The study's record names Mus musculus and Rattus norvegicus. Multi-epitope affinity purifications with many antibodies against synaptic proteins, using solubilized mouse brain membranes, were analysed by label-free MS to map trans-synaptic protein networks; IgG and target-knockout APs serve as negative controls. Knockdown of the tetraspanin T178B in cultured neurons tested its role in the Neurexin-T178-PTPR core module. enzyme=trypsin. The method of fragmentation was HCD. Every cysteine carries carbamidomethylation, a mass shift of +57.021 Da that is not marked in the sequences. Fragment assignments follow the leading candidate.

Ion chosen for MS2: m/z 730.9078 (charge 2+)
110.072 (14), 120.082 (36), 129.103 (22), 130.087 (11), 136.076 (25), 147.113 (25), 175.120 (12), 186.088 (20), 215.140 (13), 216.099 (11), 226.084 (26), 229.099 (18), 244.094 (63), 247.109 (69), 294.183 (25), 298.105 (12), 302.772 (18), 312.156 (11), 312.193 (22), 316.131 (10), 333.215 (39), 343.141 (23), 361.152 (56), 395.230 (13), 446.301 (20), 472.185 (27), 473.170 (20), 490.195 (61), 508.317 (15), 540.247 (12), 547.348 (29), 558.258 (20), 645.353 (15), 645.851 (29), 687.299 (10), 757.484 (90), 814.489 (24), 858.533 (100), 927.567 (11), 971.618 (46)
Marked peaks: y1 at 147.113, y3 at 333.215, y4 at 446.301, y5 at 547.348, y7 at 757.484, y8 at 858.533, y9 at 971.618, b2 at 247.109, b3 at 361.152, b4 at 490.195, y1-H2O at 129.103, y1-NH3 at 130.087, b2-H2O at 229.099, b3-H2O at 343.141, b4-H2O at 472.185, b4-NH3 at 473.170, b6-NH3 at 687.299, internal AN at 186.088, internal IT at 215.140, internal NE-CO at 216.099, internal NE-H2O at 226.084, internal NE at 244.094, internal ITP-H2O at 294.183, internal ITP at 312.193, immonium F at 120.082
Putative IDs:
* (fo)-FANEITPITISVK (likely)